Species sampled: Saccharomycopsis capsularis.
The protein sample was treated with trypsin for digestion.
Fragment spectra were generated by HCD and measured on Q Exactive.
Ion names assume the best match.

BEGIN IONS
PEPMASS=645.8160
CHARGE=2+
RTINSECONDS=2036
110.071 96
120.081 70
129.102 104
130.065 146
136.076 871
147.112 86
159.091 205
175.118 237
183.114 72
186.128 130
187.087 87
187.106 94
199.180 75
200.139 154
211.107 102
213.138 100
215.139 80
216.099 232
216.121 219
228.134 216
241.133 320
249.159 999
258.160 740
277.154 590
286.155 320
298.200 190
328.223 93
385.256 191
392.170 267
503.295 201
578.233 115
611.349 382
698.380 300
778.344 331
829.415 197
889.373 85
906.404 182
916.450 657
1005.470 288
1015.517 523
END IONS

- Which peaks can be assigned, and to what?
  159.091 is W immonium | 175.118 is y1 | 258.160 is a2 | 286.155 is b2 | 392.170 is y3 | 578.233 is y5 | 778.344 is y7 | 889.373 is y8-NH3 | 906.404 is y8 | 1005.470 is y9

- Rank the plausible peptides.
  #1 WVVQSLADC[Carbamidomethyl]GR	99%